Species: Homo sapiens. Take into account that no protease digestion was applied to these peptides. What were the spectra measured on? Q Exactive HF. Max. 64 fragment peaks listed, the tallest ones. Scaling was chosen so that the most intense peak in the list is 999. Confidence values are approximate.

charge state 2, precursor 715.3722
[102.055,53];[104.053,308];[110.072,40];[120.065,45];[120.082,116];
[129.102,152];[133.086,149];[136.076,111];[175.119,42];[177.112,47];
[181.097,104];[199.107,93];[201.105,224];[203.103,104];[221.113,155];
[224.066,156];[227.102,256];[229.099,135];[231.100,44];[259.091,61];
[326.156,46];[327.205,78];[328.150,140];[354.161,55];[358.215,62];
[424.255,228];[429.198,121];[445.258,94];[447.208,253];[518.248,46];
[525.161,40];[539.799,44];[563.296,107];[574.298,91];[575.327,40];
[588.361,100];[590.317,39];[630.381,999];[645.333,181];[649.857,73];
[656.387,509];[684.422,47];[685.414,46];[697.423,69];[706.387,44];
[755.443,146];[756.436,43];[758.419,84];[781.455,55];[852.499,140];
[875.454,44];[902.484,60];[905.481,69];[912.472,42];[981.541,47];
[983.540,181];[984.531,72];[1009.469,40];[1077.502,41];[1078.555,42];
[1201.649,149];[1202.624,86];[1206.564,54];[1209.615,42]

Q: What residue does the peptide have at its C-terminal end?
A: Threonine (T)

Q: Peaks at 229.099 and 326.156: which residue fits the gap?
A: The peaks are 97.057 apart, matching proline (P) with residue mass 97.053.

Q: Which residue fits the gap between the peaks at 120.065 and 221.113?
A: Delta = 101.048; match: threonine (T) (residue mass 101.048).

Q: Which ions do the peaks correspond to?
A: y1 120.065 | y2 221.113 | y4 447.208 | y5 518.248 | y8 875.454 | y11 1201.649 | y12^2 649.857 | b2 229.099 | b3 326.156 | b9 983.540 | b11 1209.615 | y1-H2O 102.055 | y2-H2O 203.103 | y4-H2O 429.198 | a2 201.105 | int(PTK) 327.205 | int(PET) 328.150 | int(PFL) 358.215 | int(PPTK) 424.255 | imm M 104.053 | imm F 120.082

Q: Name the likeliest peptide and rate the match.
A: MPPTKPFLAPETT
Match confidence: firm, 99%
Next best: none close

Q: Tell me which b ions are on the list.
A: b2, b3, b9 and b11.